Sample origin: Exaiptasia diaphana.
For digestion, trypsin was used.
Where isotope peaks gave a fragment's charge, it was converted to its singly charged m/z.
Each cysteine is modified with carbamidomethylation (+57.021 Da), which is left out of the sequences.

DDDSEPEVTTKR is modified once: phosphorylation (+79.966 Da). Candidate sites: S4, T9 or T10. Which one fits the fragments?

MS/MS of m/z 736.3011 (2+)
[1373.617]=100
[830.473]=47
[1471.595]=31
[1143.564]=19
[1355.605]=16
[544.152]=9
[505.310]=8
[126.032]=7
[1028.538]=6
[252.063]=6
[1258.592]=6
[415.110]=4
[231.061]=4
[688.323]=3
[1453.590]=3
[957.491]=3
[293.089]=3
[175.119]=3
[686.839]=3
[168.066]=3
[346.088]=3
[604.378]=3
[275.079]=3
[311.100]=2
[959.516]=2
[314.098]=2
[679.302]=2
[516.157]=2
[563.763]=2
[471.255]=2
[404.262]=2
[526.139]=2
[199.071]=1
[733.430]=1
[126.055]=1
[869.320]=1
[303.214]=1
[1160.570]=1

site: S4 | peptide: DDDS(+79.97)EPEVTTKR. y4 at 505.310, y5 at 604.378 and y7 at 830.473 will fit S4 but will not fit T9. Supporting ion data: y4 at 505.310, y5 at 604.378 and y7 at 830.473. Fit: S4, not T10.

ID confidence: high
Marked peaks: y1 = 175.119; y2 = 303.214; y3 = 404.262; y4 = 505.310; y5 = 604.378; y7 = 830.473; y8 = 959.516; y9 2+ = 563.763; b2 = 231.061; b3 = 346.088; y8-H2O 2+ = 471.255; y9-H3PO4 = 1028.538; y10-H3PO4 = 1143.564; y11-H3PO4 = 1258.592; b4-H3PO4 = 415.110; b5-H3PO4 = 544.152; b8-H3PO4 = 869.320; precursor = 1471.595